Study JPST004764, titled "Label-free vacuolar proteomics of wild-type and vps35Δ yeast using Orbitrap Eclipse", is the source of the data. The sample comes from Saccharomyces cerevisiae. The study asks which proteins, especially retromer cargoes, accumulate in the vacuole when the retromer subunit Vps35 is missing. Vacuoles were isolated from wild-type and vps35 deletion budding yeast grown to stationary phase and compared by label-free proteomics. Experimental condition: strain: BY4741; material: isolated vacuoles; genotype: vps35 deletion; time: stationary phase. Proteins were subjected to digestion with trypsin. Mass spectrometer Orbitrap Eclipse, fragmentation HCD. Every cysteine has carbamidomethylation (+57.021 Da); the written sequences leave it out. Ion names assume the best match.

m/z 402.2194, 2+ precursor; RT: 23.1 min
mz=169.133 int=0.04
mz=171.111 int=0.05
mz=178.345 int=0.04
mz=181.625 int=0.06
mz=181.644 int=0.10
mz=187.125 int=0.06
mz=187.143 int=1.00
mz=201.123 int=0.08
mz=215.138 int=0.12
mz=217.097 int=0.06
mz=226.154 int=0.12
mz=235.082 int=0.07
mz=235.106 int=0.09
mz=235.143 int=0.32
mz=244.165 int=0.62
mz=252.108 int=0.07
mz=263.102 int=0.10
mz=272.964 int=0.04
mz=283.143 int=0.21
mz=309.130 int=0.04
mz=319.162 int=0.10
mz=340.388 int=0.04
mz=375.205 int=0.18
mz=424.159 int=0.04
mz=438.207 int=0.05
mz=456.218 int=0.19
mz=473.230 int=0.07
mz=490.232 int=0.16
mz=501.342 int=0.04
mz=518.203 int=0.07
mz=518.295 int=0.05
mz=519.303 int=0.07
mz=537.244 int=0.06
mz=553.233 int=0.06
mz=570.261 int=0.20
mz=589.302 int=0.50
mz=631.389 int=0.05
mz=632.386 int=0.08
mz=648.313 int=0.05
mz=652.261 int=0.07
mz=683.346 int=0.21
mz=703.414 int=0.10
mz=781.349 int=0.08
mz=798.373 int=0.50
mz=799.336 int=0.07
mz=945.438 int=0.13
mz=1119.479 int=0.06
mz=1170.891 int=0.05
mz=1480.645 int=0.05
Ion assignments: 244.17: y2 +PK, 375.21: y3 +M, 490.23: y4 +D, 589.30: y5 +V, 215.14: b2 +TL, 226.15: y2-H2O, 187.14: a2
Rank 1: TLVDMPK (prob. 0.95)
PTMs: none | Formula: C35H62N8O11S | Theoretical neutral mass: 802.4259 Da | Mass error: -2.0 ppm | Matched intensity: 40% | Bonds covered: 4 of 6 | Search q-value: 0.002 | Neutral mass: 802.424 Da